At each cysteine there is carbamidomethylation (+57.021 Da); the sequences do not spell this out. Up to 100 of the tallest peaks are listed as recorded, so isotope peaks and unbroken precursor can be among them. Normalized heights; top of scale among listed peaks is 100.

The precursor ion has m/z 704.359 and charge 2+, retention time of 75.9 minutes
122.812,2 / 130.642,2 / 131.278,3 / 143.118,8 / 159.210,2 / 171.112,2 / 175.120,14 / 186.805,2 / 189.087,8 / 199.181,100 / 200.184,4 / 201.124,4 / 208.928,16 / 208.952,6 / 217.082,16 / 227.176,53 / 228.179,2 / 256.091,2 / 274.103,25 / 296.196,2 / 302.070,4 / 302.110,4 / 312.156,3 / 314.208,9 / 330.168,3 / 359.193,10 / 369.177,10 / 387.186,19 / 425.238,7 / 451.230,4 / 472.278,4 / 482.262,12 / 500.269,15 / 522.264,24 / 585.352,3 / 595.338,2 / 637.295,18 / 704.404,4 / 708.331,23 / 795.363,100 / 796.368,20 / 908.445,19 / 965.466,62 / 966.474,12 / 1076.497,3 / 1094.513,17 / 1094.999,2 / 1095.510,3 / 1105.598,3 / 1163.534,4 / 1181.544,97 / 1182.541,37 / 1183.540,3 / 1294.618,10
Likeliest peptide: ILSEGISADAFER (99%)
Matched intensity: 91%
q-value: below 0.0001
Protein: S-ribosylhomocysteine lyase (luxS, A0A3Q8CX78)
Position in protein: 141-153
Identified fragments: 199.181: a2; 795.363: y7; 1181.544: y11; 965.466: y9; 227.176: b2; 1182.541: y11+i; 274.103: int. SEG; 522.264: y4; 708.331: y6; 796.368: y7+i; 387.186: int. LSEG; 908.445: y8; 637.295: y5; 1094.513: y10; 217.082: int. SE; 500.269: b5; 175.120: y1; 482.262: b5-H2O; 966.474: y9+i; 1294.618: y12; 314.208: b3; 143.118: int. GI-CO; 189.087: int. SE-CO; 425.238: b4-H2O; 451.230: y3; 200.184: a2+i; 1163.534: y11-H2O; 201.124: int. LS; 472.278: a5; 330.168: int. LSE; 312.156: int. LSE-H2O; 1095.510: y10+i; 1183.540: y11+2i; 1076.497: y10-H2O; 296.196: b3-H2O; 228.179: b2+i; 256.091: int. SEG-H2O; 171.112: int. GI

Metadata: Experimental condition: organism: Liquorilactobacillus hordei; strain: TMW 1.1822; material: whole culture cells; treatment: none (single culture); time: 10 hour; medium: water kefir medium. Proteolysis was carried out with trypsin. Fragment spectra were generated by HCD and measured on Q Exactive HF.